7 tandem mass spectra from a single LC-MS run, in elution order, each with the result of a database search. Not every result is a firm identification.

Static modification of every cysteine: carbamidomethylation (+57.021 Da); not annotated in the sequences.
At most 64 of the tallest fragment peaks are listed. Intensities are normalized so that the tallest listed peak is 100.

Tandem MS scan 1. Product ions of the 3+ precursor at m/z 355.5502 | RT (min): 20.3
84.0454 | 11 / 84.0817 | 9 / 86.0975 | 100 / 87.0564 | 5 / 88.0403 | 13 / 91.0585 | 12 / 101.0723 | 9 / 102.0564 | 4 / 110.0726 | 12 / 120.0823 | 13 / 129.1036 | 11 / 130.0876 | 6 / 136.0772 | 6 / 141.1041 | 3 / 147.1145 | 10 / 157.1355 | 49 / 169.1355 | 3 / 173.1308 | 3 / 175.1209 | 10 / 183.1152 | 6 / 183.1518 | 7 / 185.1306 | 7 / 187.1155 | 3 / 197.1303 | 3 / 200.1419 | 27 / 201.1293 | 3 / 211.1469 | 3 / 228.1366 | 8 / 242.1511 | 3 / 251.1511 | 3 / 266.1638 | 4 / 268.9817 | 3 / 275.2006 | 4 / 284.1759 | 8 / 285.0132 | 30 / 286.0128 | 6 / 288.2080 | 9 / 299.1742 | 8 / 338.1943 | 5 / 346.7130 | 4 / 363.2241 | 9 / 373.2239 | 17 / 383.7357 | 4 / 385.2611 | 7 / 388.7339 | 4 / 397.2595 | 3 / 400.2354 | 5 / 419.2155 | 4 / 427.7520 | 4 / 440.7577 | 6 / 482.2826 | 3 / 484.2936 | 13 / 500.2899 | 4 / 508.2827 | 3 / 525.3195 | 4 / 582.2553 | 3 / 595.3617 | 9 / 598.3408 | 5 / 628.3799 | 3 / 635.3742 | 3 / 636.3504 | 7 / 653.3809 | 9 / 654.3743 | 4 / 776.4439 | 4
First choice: no reliable match

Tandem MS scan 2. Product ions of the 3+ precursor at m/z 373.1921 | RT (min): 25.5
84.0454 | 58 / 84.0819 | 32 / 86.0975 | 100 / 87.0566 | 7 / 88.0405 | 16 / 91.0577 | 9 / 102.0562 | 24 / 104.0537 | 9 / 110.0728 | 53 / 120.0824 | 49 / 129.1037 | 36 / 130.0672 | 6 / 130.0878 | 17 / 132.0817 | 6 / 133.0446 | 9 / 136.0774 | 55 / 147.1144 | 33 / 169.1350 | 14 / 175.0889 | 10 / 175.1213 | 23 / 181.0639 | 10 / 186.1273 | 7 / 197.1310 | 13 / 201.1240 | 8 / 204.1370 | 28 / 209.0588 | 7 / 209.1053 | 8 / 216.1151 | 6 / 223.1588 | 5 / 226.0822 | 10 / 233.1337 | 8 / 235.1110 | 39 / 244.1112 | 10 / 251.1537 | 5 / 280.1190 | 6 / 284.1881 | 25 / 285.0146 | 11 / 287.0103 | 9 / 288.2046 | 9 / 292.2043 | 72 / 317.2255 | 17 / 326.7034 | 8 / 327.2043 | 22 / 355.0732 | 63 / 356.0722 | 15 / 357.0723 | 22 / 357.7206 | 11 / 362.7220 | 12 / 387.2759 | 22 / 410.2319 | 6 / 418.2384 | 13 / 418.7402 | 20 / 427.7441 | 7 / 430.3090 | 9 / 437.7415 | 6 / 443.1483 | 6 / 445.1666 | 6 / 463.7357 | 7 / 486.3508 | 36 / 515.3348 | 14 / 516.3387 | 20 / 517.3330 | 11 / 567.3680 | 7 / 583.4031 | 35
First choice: ENCFHILGK (95%)
What each peak is:
84.0454 | 58 "imm. E-18" / 84.0819 | 32 "imm. K-17" / 86.0975 | 100 "imm. L/I" / 87.0566 | 7 "imm. N" / 88.0405 | 16 "unknown" / 91.0577 | 9 "unknown" / 102.0562 | 24 "a1" / 104.0537 | 9 "unknown" / 110.0728 | 53 "imm. H" / 120.0824 | 49 "imm. F" / 129.1037 | 36 "y1-18" / 130.0672 | 6 "unknown" / 130.0878 | 17 "y1-17" / 132.0817 | 6 "unknown" / 133.0446 | 9 "imm. C(cam)" / 136.0774 | 55 "unknown" / 147.1144 | 33 "y1" / 169.1350 | 14 "unknown" / 175.0889 | 10 "unknown" / 175.1213 | 23 "unknown" / 181.0639 | 10 "unknown" / 186.1273 | 7 "y2-18" / 197.1310 | 13 "unknown" / 201.1240 | 8 "unknown" / 204.1370 | 28 "y2" / 209.0588 | 7 "unknown" / 209.1053 | 8 "unknown" / 216.1151 | 6 "unknown" / 223.1588 | 5 "unknown" / 226.0822 | 10 "b2-18" / 233.1337 | 8 "unknown" / 235.1110 | 39 "unknown" / 244.1112 | 10 "unknown" / 251.1537 | 5 "unknown" / 280.1190 | 6 "unknown" / 284.1881 | 25 "y5^2+" / 285.0146 | 11 "unknown" / 287.0103 | 9 "unknown" / 288.2046 | 9 "unknown" / 292.2043 | 72 "unknown" / 317.2255 | 17 "y3" / 326.7034 | 8 "unknown" / 327.2043 | 22 "unknown" / 355.0732 | 63 "unknown" / 356.0722 | 15 "unknown" / 357.0723 | 22 "unknown" / 357.7206 | 11 "y6^2+" / 362.7220 | 12 "unknown" / 387.2759 | 22 "unknown" / 410.2319 | 6 "unknown" / 418.2384 | 13 "unknown" / 418.7402 | 20 "unknown" / 427.7441 | 7 "unknown" / 430.3090 | 9 "y4" / 437.7415 | 6 "y7^2+" / 443.1483 | 6 "unknown" / 445.1666 | 6 "unknown" / 463.7357 | 7 "unknown" / 486.3508 | 36 "unknown" / 515.3348 | 14 "unknown" / 516.3387 | 20 "unknown" / 517.3330 | 11 "unknown" / 567.3680 | 7 "y5" / 583.4031 | 35 "unknown"

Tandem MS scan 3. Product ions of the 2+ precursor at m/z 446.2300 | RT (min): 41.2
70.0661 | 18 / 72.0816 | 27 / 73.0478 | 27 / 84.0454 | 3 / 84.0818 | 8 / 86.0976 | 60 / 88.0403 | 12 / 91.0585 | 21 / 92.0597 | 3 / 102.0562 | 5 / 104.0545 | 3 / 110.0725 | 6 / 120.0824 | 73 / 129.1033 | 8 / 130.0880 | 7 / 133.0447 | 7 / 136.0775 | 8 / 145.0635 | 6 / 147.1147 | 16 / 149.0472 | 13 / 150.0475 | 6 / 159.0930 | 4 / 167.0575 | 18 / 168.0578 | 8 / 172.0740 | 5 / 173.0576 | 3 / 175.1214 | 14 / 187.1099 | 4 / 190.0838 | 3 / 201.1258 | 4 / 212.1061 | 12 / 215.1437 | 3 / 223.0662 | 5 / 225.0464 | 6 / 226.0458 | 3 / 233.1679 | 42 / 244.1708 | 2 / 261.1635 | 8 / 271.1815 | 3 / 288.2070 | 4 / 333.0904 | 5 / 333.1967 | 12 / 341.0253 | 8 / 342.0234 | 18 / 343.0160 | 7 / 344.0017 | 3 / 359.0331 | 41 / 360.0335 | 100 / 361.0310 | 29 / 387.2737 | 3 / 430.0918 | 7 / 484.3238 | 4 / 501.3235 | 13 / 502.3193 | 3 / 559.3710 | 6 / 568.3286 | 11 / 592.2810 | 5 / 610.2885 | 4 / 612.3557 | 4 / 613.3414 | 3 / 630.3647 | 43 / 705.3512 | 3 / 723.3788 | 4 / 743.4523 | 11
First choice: unidentified

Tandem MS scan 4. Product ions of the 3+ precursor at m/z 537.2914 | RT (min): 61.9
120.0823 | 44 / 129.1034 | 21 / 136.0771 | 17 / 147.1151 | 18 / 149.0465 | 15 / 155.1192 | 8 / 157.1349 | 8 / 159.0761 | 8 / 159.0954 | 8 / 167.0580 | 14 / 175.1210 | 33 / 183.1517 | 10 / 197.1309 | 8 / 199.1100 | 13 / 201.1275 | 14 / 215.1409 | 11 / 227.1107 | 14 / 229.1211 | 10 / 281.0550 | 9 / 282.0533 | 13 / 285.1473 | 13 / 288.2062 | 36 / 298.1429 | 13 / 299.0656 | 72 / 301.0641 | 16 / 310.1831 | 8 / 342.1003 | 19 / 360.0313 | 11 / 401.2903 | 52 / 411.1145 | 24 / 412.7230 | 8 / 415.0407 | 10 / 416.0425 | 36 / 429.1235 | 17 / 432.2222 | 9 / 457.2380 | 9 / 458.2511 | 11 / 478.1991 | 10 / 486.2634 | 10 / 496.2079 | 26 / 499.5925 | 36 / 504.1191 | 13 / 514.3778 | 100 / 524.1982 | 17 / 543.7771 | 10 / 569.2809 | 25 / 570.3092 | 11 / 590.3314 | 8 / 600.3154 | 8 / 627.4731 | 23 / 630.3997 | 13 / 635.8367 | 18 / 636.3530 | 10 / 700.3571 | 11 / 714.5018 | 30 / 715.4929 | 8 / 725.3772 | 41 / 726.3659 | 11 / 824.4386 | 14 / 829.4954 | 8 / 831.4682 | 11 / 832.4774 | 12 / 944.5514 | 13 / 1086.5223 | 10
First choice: LPEALDFVGVHQER (99%)
What each peak is:
120.0823 | 44 "imm. F" / 129.1034 | 21 "unknown" / 136.0771 | 17 "unknown" / 147.1151 | 18 "unknown" / 149.0465 | 15 "unknown" / 155.1192 | 8 "unknown" / 157.1349 | 8 "unknown" / 159.0761 | 8 "unknown" / 159.0954 | 8 "unknown" / 167.0580 | 14 "unknown" / 175.1210 | 33 "y1" / 183.1517 | 10 "a2" / 197.1309 | 8 "unknown" / 199.1100 | 13 "unknown" / 201.1275 | 14 "unknown" / 215.1409 | 11 "unknown" / 227.1107 | 14 "unknown" / 229.1211 | 10 "unknown" / 281.0550 | 9 "unknown" / 282.0533 | 13 "unknown" / 285.1473 | 13 "y4^2+" / 288.2062 | 36 "unknown" / 298.1429 | 13 "internal PEA" / 299.0656 | 72 "unknown" / 301.0641 | 16 "unknown" / 310.1831 | 8 "unknown" / 342.1003 | 19 "unknown" / 360.0313 | 11 "unknown" / 401.2903 | 52 "unknown" / 411.1145 | 24 "unknown" / 412.7230 | 8 "y7^2+" / 415.0407 | 10 "unknown" / 416.0425 | 36 "unknown" / 429.1235 | 17 "unknown" / 432.2222 | 9 "y3" / 457.2380 | 9 "unknown" / 458.2511 | 11 "unknown" / 478.1991 | 10 "unknown" / 486.2634 | 10 "y8^2+" / 496.2079 | 26 "unknown" / 499.5925 | 36 "y13^3+" / 504.1191 | 13 "unknown" / 514.3778 | 100 "unknown" / 524.1982 | 17 "unknown" / 543.7771 | 10 "y9^2+" / 569.2809 | 25 "y4" / 570.3092 | 11 "unknown" / 590.3314 | 8 "unknown" / 600.3154 | 8 "y10^2+" / 627.4731 | 23 "unknown" / 630.3997 | 13 "unknown" / 635.8367 | 18 "y11^2+" / 636.3530 | 10 "unknown" / 700.3571 | 11 "y12^2+" / 714.5018 | 30 "unknown" / 715.4929 | 8 "unknown" / 725.3772 | 41 "y6" / 726.3659 | 11 "unknown" / 824.4386 | 14 "y7" / 829.4954 | 8 "unknown" / 831.4682 | 11 "unknown" / 832.4774 | 12 "unknown" / 944.5514 | 13 "unknown" / 1086.5223 | 10 "y9"

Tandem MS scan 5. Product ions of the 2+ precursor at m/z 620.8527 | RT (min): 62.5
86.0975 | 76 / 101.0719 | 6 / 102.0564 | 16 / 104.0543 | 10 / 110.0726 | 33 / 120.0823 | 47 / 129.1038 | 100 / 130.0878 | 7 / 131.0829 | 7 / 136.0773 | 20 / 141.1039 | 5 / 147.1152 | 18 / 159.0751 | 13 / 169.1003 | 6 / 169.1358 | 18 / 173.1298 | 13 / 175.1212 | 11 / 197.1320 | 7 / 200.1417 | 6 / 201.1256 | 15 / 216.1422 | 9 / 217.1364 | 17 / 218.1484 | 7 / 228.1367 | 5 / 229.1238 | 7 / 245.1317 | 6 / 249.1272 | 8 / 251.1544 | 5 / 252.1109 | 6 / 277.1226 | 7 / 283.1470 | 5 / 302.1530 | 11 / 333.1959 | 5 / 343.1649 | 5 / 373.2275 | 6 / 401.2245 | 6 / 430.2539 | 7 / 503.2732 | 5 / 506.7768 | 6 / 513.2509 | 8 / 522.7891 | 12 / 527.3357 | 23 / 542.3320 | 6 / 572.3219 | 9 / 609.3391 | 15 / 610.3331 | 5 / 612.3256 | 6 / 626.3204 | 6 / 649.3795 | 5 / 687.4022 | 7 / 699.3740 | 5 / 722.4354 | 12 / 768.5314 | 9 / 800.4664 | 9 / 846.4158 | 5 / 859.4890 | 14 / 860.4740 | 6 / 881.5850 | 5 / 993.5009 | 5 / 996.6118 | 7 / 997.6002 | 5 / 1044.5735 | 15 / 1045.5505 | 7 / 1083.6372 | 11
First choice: PVGQHIYLSAR (80%)
What each peak is:
86.0975 | 76 "imm. L/I" / 101.0719 | 6 "imm. Q" / 102.0564 | 16 "unknown" / 104.0543 | 10 "unknown" / 110.0726 | 33 "imm. H" / 120.0823 | 47 "unknown" / 129.1038 | 100 "unknown" / 130.0878 | 7 "unknown" / 131.0829 | 7 "unknown" / 136.0773 | 20 "imm. Y" / 141.1039 | 5 "unknown" / 147.1152 | 18 "unknown" / 159.0751 | 13 "unknown" / 169.1003 | 6 "unknown" / 169.1358 | 18 "a2" / 173.1298 | 13 "unknown" / 175.1212 | 11 "y1" / 197.1320 | 7 "b2" / 200.1417 | 6 "unknown" / 201.1256 | 15 "unknown" / 216.1422 | 9 "unknown" / 217.1364 | 17 "unknown" / 218.1484 | 7 "unknown" / 228.1367 | 5 "unknown" / 229.1238 | 7 "unknown" / 245.1317 | 6 "unknown" / 249.1272 | 8 "unknown" / 251.1544 | 5 "unknown" / 252.1109 | 6 "unknown" / 277.1226 | 7 "unknown" / 283.1470 | 5 "unknown" / 302.1530 | 11 "unknown" / 333.1959 | 5 "y3" / 343.1649 | 5 "unknown" / 373.2275 | 6 "unknown" / 401.2245 | 6 "unknown" / 430.2539 | 7 "y7^2+" / 503.2732 | 5 "unknown" / 506.7768 | 6 "unknown" / 513.2509 | 8 "unknown" / 522.7891 | 12 "y9^2+" / 527.3357 | 23 "unknown" / 542.3320 | 6 "unknown" / 572.3219 | 9 "y10^2+" / 609.3391 | 15 "y5" / 610.3331 | 5 "unknown" / 612.3256 | 6 "unknown" / 626.3204 | 6 "unknown" / 649.3795 | 5 "unknown" / 687.4022 | 7 "unknown" / 699.3740 | 5 "unknown" / 722.4354 | 12 "y6" / 768.5314 | 9 "unknown" / 800.4664 | 9 "unknown" / 846.4158 | 5 "unknown" / 859.4890 | 14 "y7" / 860.4740 | 6 "unknown" / 881.5850 | 5 "unknown" / 993.5009 | 5 "unknown" / 996.6118 | 7 "unknown" / 997.6002 | 5 "unknown" / 1044.5735 | 15 "y9" / 1045.5505 | 7 "unknown" / 1083.6372 | 11 "unknown"

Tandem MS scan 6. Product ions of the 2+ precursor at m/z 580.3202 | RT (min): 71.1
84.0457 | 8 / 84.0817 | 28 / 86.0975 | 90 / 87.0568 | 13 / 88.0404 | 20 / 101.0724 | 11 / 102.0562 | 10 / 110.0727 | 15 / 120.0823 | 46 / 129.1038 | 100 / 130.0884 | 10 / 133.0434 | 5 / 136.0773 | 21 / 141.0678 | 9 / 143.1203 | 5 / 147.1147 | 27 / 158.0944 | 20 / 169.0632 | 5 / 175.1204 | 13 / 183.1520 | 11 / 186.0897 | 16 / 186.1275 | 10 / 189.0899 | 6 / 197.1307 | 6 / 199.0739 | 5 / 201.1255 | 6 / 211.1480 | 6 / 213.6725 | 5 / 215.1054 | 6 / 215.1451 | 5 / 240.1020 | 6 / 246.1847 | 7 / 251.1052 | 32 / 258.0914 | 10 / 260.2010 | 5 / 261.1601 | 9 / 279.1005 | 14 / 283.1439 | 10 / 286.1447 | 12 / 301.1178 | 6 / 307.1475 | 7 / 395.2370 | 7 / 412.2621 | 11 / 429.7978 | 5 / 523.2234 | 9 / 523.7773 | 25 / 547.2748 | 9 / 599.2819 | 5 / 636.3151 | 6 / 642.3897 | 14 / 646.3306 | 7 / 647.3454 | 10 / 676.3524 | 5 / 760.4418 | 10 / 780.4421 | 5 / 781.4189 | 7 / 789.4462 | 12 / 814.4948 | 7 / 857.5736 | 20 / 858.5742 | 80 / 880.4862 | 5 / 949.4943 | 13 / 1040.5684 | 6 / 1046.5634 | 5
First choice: LPCFPEGLVK (90%)
What each peak is:
84.0457 | 8 "imm. E-18" / 84.0817 | 28 "imm. K-17" / 86.0975 | 90 "imm. L/I" / 87.0568 | 13 "unknown" / 88.0404 | 20 "unknown" / 101.0724 | 11 "unknown" / 102.0562 | 10 "imm. E" / 110.0727 | 15 "unknown" / 120.0823 | 46 "imm. F" / 129.1038 | 100 "y1-18" / 130.0884 | 10 "y1-17" / 133.0434 | 5 "imm. C(cam)" / 136.0773 | 21 "unknown" / 141.0678 | 9 "unknown" / 143.1203 | 5 "unknown" / 147.1147 | 27 "y1" / 158.0944 | 20 "unknown" / 169.0632 | 5 "unknown" / 175.1204 | 13 "unknown" / 183.1520 | 11 "a2" / 186.0897 | 16 "unknown" / 186.1275 | 10 "unknown" / 189.0899 | 6 "unknown" / 197.1307 | 6 "unknown" / 199.0739 | 5 "unknown" / 201.1255 | 6 "unknown" / 211.1480 | 6 "b2" / 213.6725 | 5 "unknown" / 215.1054 | 6 "unknown" / 215.1451 | 5 "unknown" / 240.1020 | 6 "unknown" / 246.1847 | 7 "y2" / 251.1052 | 32 "unknown" / 258.0914 | 10 "unknown" / 260.2010 | 5 "unknown" / 261.1601 | 9 "unknown" / 279.1005 | 14 "unknown" / 283.1439 | 10 "unknown" / 286.1447 | 12 "unknown" / 301.1178 | 6 "unknown" / 307.1475 | 7 "unknown" / 395.2370 | 7 "y7^2+" / 412.2621 | 11 "unknown" / 429.7978 | 5 "unknown" / 523.2234 | 9 "unknown" / 523.7773 | 25 "y9^2+" / 547.2748 | 9 "unknown" / 599.2819 | 5 "unknown" / 636.3151 | 6 "unknown" / 642.3897 | 14 "y6" / 646.3306 | 7 "unknown" / 647.3454 | 10 "unknown" / 676.3524 | 5 "unknown" / 760.4418 | 10 "unknown" / 780.4421 | 5 "unknown" / 781.4189 | 7 "unknown" / 789.4462 | 12 "unknown" / 814.4948 | 7 "unknown" / 857.5736 | 20 "unknown" / 858.5742 | 80 "unknown" / 880.4862 | 5 "unknown" / 949.4943 | 13 "y8" / 1040.5684 | 6 "unknown" / 1046.5634 | 5 "unknown"

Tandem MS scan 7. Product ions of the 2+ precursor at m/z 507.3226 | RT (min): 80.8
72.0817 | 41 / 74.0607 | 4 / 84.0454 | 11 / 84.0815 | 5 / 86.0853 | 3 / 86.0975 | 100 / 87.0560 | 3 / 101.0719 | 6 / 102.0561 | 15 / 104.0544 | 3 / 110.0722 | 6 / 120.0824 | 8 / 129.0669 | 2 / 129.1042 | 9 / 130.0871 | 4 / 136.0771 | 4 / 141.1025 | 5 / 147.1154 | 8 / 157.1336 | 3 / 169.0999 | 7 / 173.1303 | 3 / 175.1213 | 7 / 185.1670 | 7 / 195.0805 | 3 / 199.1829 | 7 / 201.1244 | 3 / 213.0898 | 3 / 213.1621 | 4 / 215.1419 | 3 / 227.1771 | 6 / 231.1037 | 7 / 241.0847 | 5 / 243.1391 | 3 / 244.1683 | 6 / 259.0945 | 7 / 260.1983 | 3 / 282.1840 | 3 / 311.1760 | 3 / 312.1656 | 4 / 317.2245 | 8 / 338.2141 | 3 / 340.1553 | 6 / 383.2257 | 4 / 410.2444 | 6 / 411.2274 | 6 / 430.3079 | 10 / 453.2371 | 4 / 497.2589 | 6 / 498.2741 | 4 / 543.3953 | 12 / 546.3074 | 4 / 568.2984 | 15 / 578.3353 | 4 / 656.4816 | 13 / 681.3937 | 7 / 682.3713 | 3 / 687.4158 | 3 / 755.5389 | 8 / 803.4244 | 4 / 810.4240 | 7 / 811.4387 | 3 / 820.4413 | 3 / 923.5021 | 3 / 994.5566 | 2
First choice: EEVLLLGLK (99%)
What each peak is:
72.0817 | 41 "imm. V" / 74.0607 | 4 "unknown" / 84.0454 | 11 "imm. E-18" / 84.0815 | 5 "imm. K-17" / 86.0853 | 3 "unknown" / 86.0975 | 100 "imm. L/I" / 87.0560 | 3 "unknown" / 101.0719 | 6 "unknown" / 102.0561 | 15 "a1" / 104.0544 | 3 "unknown" / 110.0722 | 6 "unknown" / 120.0824 | 8 "unknown" / 129.0669 | 2 "unknown" / 129.1042 | 9 "y1-18" / 130.0871 | 4 "y1-17" / 136.0771 | 4 "unknown" / 141.1025 | 5 "unknown" / 147.1154 | 8 "y1" / 157.1336 | 3 "unknown" / 169.0999 | 7 "unknown" / 173.1303 | 3 "unknown" / 175.1213 | 7 "unknown" / 185.1670 | 7 "internal VL-28" / 195.0805 | 3 "unknown" / 199.1829 | 7 "internal LL-28" / 201.1244 | 3 "unknown" / 213.0898 | 3 "unknown" / 213.1621 | 4 "internal VL" / 215.1419 | 3 "unknown" / 227.1771 | 6 "internal LL" / 231.1037 | 7 "a2" / 241.0847 | 5 "b2-18" / 243.1391 | 3 "unknown" / 244.1683 | 6 "unknown" / 259.0945 | 7 "b2" / 260.1983 | 3 "y2" / 282.1840 | 3 "unknown" / 311.1760 | 3 "unknown" / 312.1656 | 4 "unknown" / 317.2245 | 8 "y3" / 338.2141 | 3 "unknown" / 340.1553 | 6 "b3-18" / 383.2257 | 4 "unknown" / 410.2444 | 6 "unknown" / 411.2274 | 6 "unknown" / 430.3079 | 10 "y4" / 453.2371 | 4 "b4-18" / 497.2589 | 6 "unknown" / 498.2741 | 4 "unknown" / 543.3953 | 12 "y5" / 546.3074 | 4 "unknown" / 568.2984 | 15 "unknown" / 578.3353 | 4 "unknown" / 656.4816 | 13 "y6" / 681.3937 | 7 "unknown" / 682.3713 | 3 "unknown" / 687.4158 | 3 "unknown" / 755.5389 | 8 "y7" / 803.4244 | 4 "unknown" / 810.4240 | 7 "unknown" / 811.4387 | 3 "unknown" / 820.4413 | 3 "unknown" / 923.5021 | 3 "unknown" / 994.5566 | 2 "unknown"

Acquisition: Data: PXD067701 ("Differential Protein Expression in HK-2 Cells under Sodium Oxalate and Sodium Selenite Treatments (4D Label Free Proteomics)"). Source organism: Homo sapiens. Human proximal tubular HK-2 cells were exposed to sodium oxalate (with sodium selenite also studied) to investigate oxalate-induced injury and ferroptosis by label-free proteomics. These runs hold untreated HK-2 cells and sodium oxalate-treated cells, three replicates each. The protein sample was treated with trypsin for digestion. The instrument in this experiment was Q Exactive; ions were fragmented by HCD.